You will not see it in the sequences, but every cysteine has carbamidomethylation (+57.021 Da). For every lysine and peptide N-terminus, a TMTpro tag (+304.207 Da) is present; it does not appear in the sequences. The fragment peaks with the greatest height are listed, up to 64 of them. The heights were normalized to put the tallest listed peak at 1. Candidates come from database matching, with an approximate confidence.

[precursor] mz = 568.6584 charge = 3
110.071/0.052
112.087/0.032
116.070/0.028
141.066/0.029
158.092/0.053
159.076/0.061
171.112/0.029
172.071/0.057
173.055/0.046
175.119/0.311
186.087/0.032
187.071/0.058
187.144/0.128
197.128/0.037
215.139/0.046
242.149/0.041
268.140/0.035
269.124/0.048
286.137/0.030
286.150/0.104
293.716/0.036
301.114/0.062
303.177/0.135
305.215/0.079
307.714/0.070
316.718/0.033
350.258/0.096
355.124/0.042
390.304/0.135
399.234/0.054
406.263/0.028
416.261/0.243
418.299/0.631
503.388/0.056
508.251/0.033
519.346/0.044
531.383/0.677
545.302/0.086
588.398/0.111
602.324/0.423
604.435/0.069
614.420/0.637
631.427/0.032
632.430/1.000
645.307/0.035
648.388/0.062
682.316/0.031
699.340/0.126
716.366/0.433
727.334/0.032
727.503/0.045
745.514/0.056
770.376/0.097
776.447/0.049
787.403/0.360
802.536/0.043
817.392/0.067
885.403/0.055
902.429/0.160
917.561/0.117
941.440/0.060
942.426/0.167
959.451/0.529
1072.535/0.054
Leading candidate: LLTIGDANGEIQR (very high)
Modified residues: only the fixed ones
Formula: C67[13C]7H127N19[15N]2O24
Precursor mass error: -0.3 ppm
Matched intensity: 89%
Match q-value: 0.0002
Protein match: Histone-arginine methyltransferase CARM1 (CARM1, Q86X55)
Organism: Homo sapiens
Order taken from the database: none
Matched peaks: 112.087 imm R-NH3; 158.092 y1-NH3; 159.076 DA-CO internal; 171.112 IG internal; 172.071 NG internal; 173.055 GD internal; 175.119 y1; 186.087 AN internal; 187.071 DA internal; 187.144 LT-CO internal; 197.128 LT-H2O internal; 215.139 LT internal; 242.149 IQ internal; 286.137 IGD internal; 286.150 y2-NH3; 301.114 DAN internal; 303.177 y2; 305.215 cleaved tag; 390.304 a1; 399.234 y3-NH3; 416.261 y3; 418.299 b1; 503.388 a2; 531.383 b2; 545.302 y4; 602.324 y5; 604.435 a3; 614.420 b3-H2O; 632.430 b3; 699.340 y6-NH3; 716.366 y6; 727.503 b4-H2O; 745.514 b4; 770.376 y7-NH3; 787.403 y7; 802.536 b5; 885.403 y8-NH3; 902.429 y8; 917.561 b6; 941.440 y9-H2O; 942.426 y9-NH3; 959.451 y9; 1072.535 y10

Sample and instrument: The sample was sourced from Homo sapiens. Sample conditions: material: cells. Digestion: trypsin. Fragmentation was carried out by HCD.